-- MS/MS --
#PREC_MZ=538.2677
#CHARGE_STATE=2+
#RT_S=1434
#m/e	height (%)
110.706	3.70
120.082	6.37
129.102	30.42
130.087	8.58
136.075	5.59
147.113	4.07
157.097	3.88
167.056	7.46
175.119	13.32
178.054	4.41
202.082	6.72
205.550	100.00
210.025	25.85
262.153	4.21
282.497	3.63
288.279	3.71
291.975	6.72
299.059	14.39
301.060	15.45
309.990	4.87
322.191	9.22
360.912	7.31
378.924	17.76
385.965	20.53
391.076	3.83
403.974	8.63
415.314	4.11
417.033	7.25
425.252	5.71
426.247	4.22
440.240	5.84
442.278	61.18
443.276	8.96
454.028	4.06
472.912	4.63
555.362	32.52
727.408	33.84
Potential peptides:
#1 GGSM(ox)GDIPGIR (prob. 0.99)
Modified residues: oxidation on M4 | Monoisotopic mass: 1074.5128 Da | Precursor error: +7.5 ppm | Explained intensity: 30% | Bond coverage: 5 of 10 | Species: Pyrococcus furiosus | Neutral mass: 1074.521 Da
Fragment assignments: 175.119 y1, 202.082 b3, 425.252 y4-NH3, 442.278 y4, 555.362 y5, 727.408 y7

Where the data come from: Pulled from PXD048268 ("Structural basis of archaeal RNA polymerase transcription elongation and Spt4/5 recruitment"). The material is from Pyrococcus furiosus. Recorded for this sample: material: His-tag affinity eluate from cell lysate; genotype: His-tagged rpoD (RNA polymerase subunit D); treatment: pulldown bait: His-tagged RNA polymerase; time: 12 hours growth; medium: half-strength SME with yeast extract, peptone, pyruvate; setting: 95 °C, anaerobic. The peptides come from proteins digested with trypsin. The peptides were measured on Q Exactive HF.